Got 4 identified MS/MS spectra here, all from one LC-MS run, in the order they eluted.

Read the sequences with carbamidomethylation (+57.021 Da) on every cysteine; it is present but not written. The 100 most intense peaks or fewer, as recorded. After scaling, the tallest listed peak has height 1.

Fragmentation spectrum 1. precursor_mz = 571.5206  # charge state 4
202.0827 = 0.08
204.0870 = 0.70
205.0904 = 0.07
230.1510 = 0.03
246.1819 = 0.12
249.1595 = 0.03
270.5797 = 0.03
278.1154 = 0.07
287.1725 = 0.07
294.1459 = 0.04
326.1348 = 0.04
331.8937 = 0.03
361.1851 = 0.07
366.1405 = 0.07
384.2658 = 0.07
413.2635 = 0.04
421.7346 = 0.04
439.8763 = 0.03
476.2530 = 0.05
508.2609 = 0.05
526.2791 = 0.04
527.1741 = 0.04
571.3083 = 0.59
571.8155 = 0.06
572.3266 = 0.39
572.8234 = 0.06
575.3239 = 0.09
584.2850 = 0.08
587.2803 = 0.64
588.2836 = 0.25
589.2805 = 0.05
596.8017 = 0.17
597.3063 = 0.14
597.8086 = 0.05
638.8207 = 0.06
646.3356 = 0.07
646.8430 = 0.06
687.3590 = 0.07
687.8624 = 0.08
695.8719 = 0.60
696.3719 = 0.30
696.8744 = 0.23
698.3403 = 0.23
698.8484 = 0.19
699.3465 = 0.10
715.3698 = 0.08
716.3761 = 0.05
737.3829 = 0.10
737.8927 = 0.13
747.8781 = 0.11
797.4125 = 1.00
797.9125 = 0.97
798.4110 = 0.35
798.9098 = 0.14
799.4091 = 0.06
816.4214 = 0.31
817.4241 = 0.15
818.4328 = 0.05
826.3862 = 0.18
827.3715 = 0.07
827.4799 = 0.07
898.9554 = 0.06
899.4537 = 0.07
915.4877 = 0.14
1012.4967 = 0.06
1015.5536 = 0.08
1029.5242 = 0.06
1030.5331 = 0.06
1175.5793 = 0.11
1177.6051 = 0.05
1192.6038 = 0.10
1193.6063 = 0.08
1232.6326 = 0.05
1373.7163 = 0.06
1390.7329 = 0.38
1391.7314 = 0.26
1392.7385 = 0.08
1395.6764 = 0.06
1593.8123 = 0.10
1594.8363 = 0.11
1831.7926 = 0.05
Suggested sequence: VVYN(+892.32)VTKPEGER, fairly confident
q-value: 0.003
Annotated peaks: 797.4125 -> Y1^2; 797.9125 -> Y1^2 isotope; 204.0870 -> HexNAc oxonium; 587.2803 -> y5; 695.8719 -> Y0^2; 1390.7329 -> Y0; 798.4110 -> Y1^2 2nd isotope; 816.4214 -> y7; 696.3719 -> Y0^2 isotope; 1391.7314 -> Y0 isotope; 588.2836 -> y5 isotope; 696.8744 -> Y0^2 2nd isotope; 698.3403 -> y6-NH3; 596.8017 -> y10^2; 817.4241 -> y7 isotope; 798.9098 -> Y1^2 3rd isotope; 915.4877 -> y8; 597.3063 -> y10^2 isotope; 1175.5793 -> y10-NH3; 1192.6038 -> y10; 699.3465 -> y6-NH3 isotope; 1593.8123 -> Y1; 575.3239 -> b5; 715.3698 -> y6; 1193.6063 -> y10 isotope; 1392.7385 -> Y0 2nd isotope; 899.4537 -> Y2^2 isotope; 366.1405 -> HexHexNAc oxonium; 205.0904 -> HexNAc oxonium isotope; 361.1851 -> y3; 278.1154 -> int. YN; 646.3356 -> y11^2; 1029.5242 -> y9; 1012.4967 -> y9-NH3; 1030.5331 -> y9 isotope; 646.8430 -> y11^2 isotope; 898.9554 -> Y2^2; 818.4328 -> y7 2nd isotope; 597.8086 -> y10^2 2nd isotope; 716.3761 -> y6 isotope; 476.2530 -> b4; 294.1459 -> y5^2; 230.1510 -> int. TK

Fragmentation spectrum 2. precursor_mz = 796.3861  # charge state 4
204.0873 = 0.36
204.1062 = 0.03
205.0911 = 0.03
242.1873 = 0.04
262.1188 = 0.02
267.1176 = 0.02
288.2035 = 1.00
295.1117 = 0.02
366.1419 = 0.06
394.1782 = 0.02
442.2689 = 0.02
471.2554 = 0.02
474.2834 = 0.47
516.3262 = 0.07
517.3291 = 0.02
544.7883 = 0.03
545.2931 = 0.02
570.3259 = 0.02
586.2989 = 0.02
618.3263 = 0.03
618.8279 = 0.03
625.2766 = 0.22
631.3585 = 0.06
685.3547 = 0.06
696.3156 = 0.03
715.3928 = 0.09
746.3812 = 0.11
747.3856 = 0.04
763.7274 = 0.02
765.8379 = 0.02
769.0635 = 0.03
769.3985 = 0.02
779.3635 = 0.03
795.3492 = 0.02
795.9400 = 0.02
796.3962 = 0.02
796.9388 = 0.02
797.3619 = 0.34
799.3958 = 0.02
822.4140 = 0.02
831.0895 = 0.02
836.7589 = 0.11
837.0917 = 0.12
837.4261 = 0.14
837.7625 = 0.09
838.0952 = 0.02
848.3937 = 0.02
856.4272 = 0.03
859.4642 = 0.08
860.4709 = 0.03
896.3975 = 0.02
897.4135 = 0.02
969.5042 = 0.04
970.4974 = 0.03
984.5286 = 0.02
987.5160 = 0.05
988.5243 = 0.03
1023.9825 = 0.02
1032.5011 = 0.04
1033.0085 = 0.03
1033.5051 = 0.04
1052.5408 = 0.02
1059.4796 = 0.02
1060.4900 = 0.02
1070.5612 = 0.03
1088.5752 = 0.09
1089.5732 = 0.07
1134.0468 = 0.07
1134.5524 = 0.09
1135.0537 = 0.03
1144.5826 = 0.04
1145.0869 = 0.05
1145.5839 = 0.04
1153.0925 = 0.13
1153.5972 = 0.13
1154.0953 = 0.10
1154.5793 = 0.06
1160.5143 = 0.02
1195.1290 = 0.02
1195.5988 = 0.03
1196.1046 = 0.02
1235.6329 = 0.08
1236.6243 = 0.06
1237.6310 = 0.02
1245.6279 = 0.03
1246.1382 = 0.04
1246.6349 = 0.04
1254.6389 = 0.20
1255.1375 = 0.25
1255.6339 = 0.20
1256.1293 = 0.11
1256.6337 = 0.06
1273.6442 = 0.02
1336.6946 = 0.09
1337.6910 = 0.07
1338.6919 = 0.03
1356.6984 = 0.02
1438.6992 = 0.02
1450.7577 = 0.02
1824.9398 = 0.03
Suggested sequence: LKGGDVDGNITFTQLDDNKVR carrying about 876 Da of N-glycan of unsettled composition, taking the precursor as the M+1 isotope peak, fairly confident
Annotated peaks: 204.0873 -> HexNAc oxonium; 1255.1375 -> Y1^2 isotope; 1254.6389 -> Y1^2; 1255.6339 -> Y1^2 2nd isotope; 837.4261 -> Y1^3 2nd isotope; 1153.0925 -> Y0^2; 1153.5972 -> Y0^2 isotope; 837.0917 -> Y1^3 isotope; 1256.1293 -> Y1^2 3rd isotope; 836.7589 -> Y1^3; 746.3812 -> y6; 1154.0953 -> Y0^2 2nd isotope; 1336.6946 -> y11; 837.7625 -> Y1^3 3rd isotope; 1088.5752 -> y9; 859.4642 -> y7; 1235.6329 -> y10; 516.3262 -> y4; 1089.5732 -> y9 isotope; 1337.6910 -> y11 isotope; 366.1419 -> HexHexNAc oxonium; 631.3585 -> y5; 685.3547 -> b7; 987.5160 -> y8; 242.1873 -> b2; 969.5042 -> b10; 1032.5011 -> y19^2; 1033.5051 -> y19^2 2nd isotope; 747.3856 -> y6 isotope; 856.4272 -> b9; 860.4709 -> y7 isotope; 205.0911 -> HexNAc oxonium isotope; 618.3263 -> y10^2; 1033.0085 -> y19^2 isotope; 1070.5612 -> b11; 544.7883 -> y9^2; 988.5243 -> y8 isotope; 618.8279 -> y10^2 isotope; 1338.6919 -> y11 2nd isotope; 769.0635 -> Y0^3; 471.2554 -> b5; 545.2931 -> y9^2 isotope; 517.3291 -> y4 isotope; 1023.9825 -> y19-NH3^2; 769.3985 -> Y0^3 isotope; 570.3259 -> b6; 1052.5408 -> b11-H2O

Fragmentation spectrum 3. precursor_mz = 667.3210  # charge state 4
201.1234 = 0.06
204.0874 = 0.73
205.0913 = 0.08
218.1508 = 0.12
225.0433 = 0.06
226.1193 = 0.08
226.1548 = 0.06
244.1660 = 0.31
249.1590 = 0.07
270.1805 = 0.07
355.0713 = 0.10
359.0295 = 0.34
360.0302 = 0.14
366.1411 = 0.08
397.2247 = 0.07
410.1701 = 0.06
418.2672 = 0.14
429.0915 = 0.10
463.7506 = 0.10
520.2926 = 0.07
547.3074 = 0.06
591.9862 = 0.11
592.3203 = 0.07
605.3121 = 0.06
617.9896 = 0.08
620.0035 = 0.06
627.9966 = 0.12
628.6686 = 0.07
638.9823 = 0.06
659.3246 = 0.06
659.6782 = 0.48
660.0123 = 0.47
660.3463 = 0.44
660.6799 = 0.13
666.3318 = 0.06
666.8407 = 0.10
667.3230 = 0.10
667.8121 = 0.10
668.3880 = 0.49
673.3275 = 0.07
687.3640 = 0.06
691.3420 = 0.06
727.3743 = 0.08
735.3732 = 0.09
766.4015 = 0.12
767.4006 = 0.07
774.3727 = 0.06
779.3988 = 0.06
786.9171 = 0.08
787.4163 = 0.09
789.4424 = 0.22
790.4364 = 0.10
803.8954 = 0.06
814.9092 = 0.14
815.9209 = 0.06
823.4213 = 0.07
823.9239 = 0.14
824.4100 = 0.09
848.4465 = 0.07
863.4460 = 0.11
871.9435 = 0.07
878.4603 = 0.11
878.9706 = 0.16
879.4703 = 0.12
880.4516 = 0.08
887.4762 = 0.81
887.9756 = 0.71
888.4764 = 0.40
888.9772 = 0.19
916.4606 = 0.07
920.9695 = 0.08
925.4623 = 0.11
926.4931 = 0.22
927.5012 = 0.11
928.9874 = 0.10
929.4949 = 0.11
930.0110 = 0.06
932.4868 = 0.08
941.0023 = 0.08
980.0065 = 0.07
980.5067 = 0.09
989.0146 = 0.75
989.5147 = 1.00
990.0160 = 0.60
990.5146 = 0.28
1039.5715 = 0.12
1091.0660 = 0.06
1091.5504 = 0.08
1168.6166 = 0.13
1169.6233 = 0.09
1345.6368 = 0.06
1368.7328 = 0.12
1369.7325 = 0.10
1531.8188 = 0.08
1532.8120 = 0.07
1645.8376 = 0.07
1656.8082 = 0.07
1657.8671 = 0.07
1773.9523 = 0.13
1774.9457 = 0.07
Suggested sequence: KN(+892.32)YTVELHELESLAK, fairly confident
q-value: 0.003
Annotated peaks: 989.5147 -> Y1^2 isotope; 887.4762 -> Y0^2; 989.0146 -> Y1^2; 204.0874 -> HexNAc oxonium; 887.9756 -> Y0^2 isotope; 990.0160 -> Y1^2 2nd isotope; 659.6782 -> Y1^3; 660.0123 -> Y1^3 isotope; 660.3463 -> Y1^3 2nd isotope; 888.4764 -> Y0^2 2nd isotope; 990.5146 -> Y1^2 3rd isotope; 926.4931 -> y8; 789.4424 -> y7; 888.9772 -> Y0^2 3rd isotope; 823.9239 -> y14^2 isotope; 418.2672 -> y4; 814.9092 -> y14-NH3^2; 1168.6166 -> y10; 1773.9523 -> Y0; 660.6799 -> Y1^3 3rd isotope; 218.1508 -> y2; 766.4015 -> y13^2; 1368.7328 -> y12; 1039.5715 -> y9; 927.5012 -> y8 isotope; 591.9862 -> Y0^3; 1369.7325 -> y12 isotope; 463.7506 -> y8^2; 667.3230 -> p^4; 1169.6233 -> y10 isotope; 735.3732 -> b6; 226.1193 -> b2-NH3; 366.1411 -> HexHexNAc oxonium; 1531.8188 -> y13; 205.0913 -> HexNAc oxonium isotope; 727.3743 -> Y2^3; 823.4213 -> y14^2; 520.2926 -> y9^2; 1774.9457 -> Y0 isotope; 1532.8120 -> y13 isotope; 1645.8376 -> y14; 592.3203 -> Y0^3 isotope; 848.4465 -> b7; 547.3074 -> y5; 201.1234 -> y2-NH3; 605.3121 -> b10-H2O^2

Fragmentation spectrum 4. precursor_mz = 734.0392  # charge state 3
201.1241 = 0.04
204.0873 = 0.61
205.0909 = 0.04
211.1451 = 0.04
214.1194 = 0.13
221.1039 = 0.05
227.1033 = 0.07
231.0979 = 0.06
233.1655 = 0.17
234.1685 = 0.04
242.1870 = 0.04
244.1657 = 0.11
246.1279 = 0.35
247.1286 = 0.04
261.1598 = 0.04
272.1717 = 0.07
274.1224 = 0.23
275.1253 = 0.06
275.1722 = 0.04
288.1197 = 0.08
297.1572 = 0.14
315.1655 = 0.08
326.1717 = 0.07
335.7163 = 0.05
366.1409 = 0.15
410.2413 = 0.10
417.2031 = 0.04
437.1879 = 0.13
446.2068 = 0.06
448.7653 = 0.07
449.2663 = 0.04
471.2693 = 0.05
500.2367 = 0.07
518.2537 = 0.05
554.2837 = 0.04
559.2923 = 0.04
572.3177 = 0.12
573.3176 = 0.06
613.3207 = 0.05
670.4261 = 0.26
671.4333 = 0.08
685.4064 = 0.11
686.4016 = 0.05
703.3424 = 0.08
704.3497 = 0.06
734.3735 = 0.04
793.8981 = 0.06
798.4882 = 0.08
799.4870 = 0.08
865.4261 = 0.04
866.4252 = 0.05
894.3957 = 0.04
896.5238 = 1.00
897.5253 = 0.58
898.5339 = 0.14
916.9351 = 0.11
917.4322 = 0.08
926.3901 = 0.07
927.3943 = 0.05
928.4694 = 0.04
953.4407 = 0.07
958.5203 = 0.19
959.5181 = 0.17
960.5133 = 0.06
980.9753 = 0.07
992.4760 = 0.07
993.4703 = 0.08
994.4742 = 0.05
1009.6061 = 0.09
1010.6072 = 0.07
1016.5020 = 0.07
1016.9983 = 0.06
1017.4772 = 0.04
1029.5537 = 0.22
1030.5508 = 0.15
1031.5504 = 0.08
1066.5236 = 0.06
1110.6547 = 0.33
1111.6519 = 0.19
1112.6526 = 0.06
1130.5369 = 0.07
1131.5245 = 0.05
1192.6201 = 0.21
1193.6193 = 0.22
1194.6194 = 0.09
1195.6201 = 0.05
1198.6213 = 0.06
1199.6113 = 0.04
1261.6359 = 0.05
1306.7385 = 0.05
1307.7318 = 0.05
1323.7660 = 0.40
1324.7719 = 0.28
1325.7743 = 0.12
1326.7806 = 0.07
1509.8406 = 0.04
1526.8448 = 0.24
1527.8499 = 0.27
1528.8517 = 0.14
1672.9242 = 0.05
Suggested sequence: NVTIPEPTAILR carrying about 876 Da of N-glycan of unsettled composition, fairly confident
Annotated peaks: 896.5238 -> y8; 204.0873 -> HexNAc oxonium; 897.5253 -> y8 isotope; 1323.7660 -> Y0; 1110.6547 -> y10; 1324.7719 -> Y0 isotope; 1527.8499 -> Y1 isotope; 670.4261 -> y6; 1526.8448 -> Y1; 1111.6519 -> y10 isotope; 366.1409 -> HexHexNAc oxonium; 297.1572 -> b3-H2O; 898.5339 -> y8 2nd isotope; 1528.8517 -> Y1 2nd isotope; 214.1194 -> b2; 1325.7743 -> Y0 2nd isotope; 410.2413 -> b4-H2O; 1009.6061 -> y9; 671.4333 -> y6 isotope; 315.1655 -> b3; 1010.6072 -> y9 isotope; 448.7653 -> y8^2; 1326.7806 -> Y0 3rd isotope; 1112.6526 -> y10 2nd isotope; 335.7163 -> y6^2; 449.2663 -> y8^2 isotope; 205.0909 -> HexNAc oxonium isotope

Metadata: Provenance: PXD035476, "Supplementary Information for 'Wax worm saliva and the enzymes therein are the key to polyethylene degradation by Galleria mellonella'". Sample species: Galleria mellonella. The study asks whether wax worm (Galleria mellonella larva) saliva and its enzymes oxidize and depolymerize polyethylene. Saliva proteins were profiled by shotgun proteomics, and fractions from size exclusion and ion exchange chromatography were analysed to narrow down candidate oxidases. The enzyme used for digestion was trypsin. The experiment used Q Exactive HF as its mass spectrometer.